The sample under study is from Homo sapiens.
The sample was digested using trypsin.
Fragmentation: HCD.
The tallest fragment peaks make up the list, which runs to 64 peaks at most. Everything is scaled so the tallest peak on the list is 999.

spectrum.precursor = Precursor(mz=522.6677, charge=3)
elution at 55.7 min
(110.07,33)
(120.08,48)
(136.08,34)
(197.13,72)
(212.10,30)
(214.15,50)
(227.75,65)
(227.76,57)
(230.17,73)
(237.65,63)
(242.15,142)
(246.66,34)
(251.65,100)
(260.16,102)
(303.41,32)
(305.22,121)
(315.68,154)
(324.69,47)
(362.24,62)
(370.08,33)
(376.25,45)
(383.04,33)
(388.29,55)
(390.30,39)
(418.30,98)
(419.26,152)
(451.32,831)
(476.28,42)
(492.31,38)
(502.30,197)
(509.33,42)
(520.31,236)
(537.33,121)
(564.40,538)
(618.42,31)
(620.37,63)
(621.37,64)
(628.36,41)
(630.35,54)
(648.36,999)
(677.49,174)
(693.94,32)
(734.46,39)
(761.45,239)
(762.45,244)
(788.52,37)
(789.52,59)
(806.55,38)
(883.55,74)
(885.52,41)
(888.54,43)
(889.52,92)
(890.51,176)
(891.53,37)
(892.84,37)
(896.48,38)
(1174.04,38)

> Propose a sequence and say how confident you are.
(+304.21)-GGTQLQLLK(+304.21) (99%)

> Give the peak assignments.
y1: 451.32
y2: 564.40
y3: 677.49
b1: 362.24
b2: 419.26
b3: 520.31
b4: 648.36
b5: 761.45
y4-NH3: 788.52
b3-H2O: 502.30
b4-H2O: 630.35
a3: 492.31
a4: 620.37
int QL-CO: 214.15
int QL: 242.15
whole tag: 305.22

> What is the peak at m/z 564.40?
m/z 564.40 = y2; the last 2 residues (LK), charge 1+.

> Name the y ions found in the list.
y1, y2 and y3.

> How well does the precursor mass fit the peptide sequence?
+1.0 ppm, based on a calculated m/z of 522.6672.

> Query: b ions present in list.
b1, b2, b3, b4 and b5.